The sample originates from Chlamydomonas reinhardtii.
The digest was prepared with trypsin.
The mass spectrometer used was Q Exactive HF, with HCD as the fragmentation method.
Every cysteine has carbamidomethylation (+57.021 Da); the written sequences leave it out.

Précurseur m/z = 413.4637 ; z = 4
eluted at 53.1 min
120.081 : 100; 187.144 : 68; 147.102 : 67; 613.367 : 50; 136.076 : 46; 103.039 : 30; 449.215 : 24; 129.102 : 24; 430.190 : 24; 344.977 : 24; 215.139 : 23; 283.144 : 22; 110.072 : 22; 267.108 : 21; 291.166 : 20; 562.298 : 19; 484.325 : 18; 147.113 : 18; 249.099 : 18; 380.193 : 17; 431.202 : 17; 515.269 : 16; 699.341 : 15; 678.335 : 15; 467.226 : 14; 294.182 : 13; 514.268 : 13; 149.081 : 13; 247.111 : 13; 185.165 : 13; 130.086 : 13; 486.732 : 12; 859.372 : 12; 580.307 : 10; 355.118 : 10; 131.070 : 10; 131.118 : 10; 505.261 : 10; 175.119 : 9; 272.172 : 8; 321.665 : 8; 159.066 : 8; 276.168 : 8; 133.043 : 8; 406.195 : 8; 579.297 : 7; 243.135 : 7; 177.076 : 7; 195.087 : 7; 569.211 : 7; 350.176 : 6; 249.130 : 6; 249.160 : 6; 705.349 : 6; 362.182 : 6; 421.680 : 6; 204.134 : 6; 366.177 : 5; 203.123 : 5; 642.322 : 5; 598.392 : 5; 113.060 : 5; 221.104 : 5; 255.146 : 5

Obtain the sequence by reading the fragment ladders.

Charge 4+ and m/z 413.4637 put the neutral mass of the precursor at 1649.826 Da.

From a start of water plus a proton (19.018), the y ions read from the C-terminal end:
y1 147.113: +128.095 = K
y2 204.134: +57.021 = G
y3 291.166: +87.032 = S
y4 406.195: +115.029 = D
y5 505.261: +99.066 = V
y6 642.322: +137.061 = H
y7 699.341: +57.019 = G
y8 859.372: +160.031 = C(+57.02)
Difference between MH+ and the last y ion: 791.46 = a gap of unknown composition

b ions: N-terminus first, starting mass one proton (1.007):
b2 267.108: +266.101 = possibly E + H
b3 380.193: +113.085 = L/I
b4 467.226: +87.033 = S
b5 580.307: +113.081 = L/I

Between the cleavages of b 580.307 and y 859.372, by the precursor mass: 212.16 = possibly L/I + V

Result: [266.101 Da]LSL[212.16 Da]CGHVDSGK, incomplete where a mass is shown. Read L as L or I.

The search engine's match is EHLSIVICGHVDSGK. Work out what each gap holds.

EH accounts for the 266.101 gap (calc. 266.102).
VI accounts for the 212.16 gap (calc. 212.152).
Its calculated mass is 1649.820 Da, and the precursor gives 1649.826.

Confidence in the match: 99%
Labelled peaks: 147.113 = y1; 204.134 = y2; 291.166 = y3; 406.195 = y4; 505.261 = y5; 642.322 = y6; 321.665 = y6 2+; 699.341 = y7; 350.176 = y7 2+; 859.372 = y8; 430.190 = y8 2+; 486.732 = y9 2+; 267.108 = b2; 380.193 = b3; 467.226 = b4; 580.307 = b5; 129.102 = y1-H2O; 130.086 = y1-NH3; 195.087 = y4-NH3 2+; 421.680 = y8-NH3 2+; 249.099 = b2-H2O; 362.182 = b3-H2O; 449.215 = b4-H2O; 562.298 = b5-H2O; 355.118 = int. CGH; 110.072 = imm(H); 133.043 = imm(C(cam))